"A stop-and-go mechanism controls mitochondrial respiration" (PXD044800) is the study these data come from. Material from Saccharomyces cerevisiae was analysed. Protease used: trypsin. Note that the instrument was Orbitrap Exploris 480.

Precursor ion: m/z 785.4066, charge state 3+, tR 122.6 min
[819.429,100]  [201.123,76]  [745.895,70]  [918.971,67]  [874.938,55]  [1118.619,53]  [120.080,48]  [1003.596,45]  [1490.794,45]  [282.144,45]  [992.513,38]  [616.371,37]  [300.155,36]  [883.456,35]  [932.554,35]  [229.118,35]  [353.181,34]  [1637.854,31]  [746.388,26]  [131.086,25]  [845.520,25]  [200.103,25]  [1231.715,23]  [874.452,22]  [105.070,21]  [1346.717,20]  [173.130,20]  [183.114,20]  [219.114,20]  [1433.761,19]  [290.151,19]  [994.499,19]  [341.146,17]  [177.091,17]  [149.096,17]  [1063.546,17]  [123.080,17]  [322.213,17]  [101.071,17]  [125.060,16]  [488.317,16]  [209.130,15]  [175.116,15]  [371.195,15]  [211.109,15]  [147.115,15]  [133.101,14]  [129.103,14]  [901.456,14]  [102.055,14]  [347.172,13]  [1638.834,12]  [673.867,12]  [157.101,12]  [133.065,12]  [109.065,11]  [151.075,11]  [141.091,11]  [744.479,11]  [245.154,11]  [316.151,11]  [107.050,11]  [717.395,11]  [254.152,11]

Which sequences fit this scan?
EVAAFAQFGSDLDASTKQTLVR, firm

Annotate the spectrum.
101.071 [imm Q]; 102.055 [a1+]; 120.080 [imm F]; 175.116 [y1+]; 200.103 [internal-AQ]; 201.123 [a2+]; 211.109 [b2-H2O+]; 219.114 [internal-AF]; 229.118 [b2+]; 282.144 [b3-H2O+]; 290.151 [internal-AAF]; 300.155 [b3+]; 316.151 [internal-SDL]; 347.172 [internal-FAQ]; 353.181 [b4-H2O+]; 371.195 [b4+]; 488.317 [y4+]; 616.371 [y5+]; 673.867 [y12++]; 744.479 [y6+]; 745.895 [y14++]; 819.429 [y15++]; 845.520 [y7+]; 874.452 [y16-H2O++]; 874.938 [y16-NH3++]; 883.456 [y16++]; 918.971 [y17++]; 932.554 [y8+]; 992.513 [y18++]; 1003.596 [y9+]; 1063.546 [y20++]; 1118.619 [y10+]; 1231.715 [y11+]; 1346.717 [y12+]; 1433.761 [y13+]; 1490.794 [y14+]; 1637.854 [y15+]

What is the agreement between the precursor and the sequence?
The error is +2.8 ppm, given a calculated m/z of 785.4044.

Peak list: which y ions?
y1, y4, y5, y6, y7, y8, y9, y10, y11, y12, y13, y14, y15, y16, y17, y18 and y20.

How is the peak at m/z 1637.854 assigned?
The peak at m/z 1637.854 is assigned to y15+, which represents the last 15 residues (FGSDLDASTKQTLVR), charge 1+.

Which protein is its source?
ATP synthase subunit alpha, mitochondrial (ATP1, P07251), residues 436 to 457.